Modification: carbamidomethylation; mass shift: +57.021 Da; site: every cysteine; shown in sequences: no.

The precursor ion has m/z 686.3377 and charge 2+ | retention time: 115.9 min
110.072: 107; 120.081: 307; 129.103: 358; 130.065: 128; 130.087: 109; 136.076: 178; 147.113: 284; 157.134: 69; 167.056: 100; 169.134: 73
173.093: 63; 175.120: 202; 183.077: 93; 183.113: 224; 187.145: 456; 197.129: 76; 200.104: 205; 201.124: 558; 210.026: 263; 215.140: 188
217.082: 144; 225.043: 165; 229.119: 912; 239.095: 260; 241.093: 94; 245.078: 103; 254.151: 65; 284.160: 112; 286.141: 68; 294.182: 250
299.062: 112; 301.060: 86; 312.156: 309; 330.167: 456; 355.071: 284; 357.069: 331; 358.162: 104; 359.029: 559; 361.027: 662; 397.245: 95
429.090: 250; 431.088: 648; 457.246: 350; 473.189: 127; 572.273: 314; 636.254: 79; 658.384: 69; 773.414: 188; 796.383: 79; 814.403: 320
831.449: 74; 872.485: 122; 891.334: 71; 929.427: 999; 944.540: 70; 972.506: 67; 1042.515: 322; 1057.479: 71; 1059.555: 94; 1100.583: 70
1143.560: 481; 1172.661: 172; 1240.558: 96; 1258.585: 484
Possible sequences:
- IDTLDELDYFK (prob. 99%)
Modifications: none | Chemical formula: C63H94N12O22 | Theoretical neutral mass: 1370.6606 Da | Share of listed intensity explained: 56% | Cleavages seen: 9 of 10 | Neutral mass: 1370.661 Da
Labelled peaks:
mz,ion
147.113,y1
294.182,y2
457.246,y3
572.273,y4
814.403,y6
929.427,y7
1042.515,y8
1143.560,y9
1258.585,y10
229.119,b2
330.167,b3
129.103,y1-H2O
130.087,y1-NH3
796.383,y6-H2O
312.156,b3-H2O
201.124,a2
187.145,int. TL-CO
197.129,int. TL-H2O
215.140,int. TL
217.082,int. DT
245.078,int. DE
358.162,int. LDE
473.189,int. DELD
120.081,imm F
136.076,imm Y

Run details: Proteins were digested with trypsin. The instrument was Q Exactive.